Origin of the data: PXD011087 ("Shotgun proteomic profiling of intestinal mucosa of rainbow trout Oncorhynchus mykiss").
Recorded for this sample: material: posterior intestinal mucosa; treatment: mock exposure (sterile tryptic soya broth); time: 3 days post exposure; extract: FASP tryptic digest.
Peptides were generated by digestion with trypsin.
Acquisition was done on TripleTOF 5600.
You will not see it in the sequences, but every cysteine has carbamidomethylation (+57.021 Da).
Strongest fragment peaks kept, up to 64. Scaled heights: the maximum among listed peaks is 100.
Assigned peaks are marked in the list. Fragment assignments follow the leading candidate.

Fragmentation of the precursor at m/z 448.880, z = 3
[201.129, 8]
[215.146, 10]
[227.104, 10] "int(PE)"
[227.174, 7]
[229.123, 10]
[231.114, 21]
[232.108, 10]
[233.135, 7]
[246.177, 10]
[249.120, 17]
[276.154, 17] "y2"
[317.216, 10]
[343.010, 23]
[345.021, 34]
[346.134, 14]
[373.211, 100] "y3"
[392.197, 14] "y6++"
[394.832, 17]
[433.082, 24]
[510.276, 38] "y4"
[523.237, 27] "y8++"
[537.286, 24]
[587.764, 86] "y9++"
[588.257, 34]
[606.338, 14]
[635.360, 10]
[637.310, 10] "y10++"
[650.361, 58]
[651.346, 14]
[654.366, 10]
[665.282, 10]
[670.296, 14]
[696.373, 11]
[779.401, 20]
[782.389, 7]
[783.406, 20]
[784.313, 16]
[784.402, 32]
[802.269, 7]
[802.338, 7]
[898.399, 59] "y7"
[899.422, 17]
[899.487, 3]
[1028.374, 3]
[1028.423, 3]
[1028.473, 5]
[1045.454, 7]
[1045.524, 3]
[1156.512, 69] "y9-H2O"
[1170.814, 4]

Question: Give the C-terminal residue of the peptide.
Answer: Lysine, symbol K.

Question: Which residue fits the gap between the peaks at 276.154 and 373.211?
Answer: Subtraction gives 97.057, which matches the residue mass of proline (P) (97.053).

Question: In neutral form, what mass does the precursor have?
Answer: Applying (m/z − 1.00728) × 3 yields 1343.618 Da.

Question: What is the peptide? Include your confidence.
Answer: AVEFDCIHPEK, probability 99%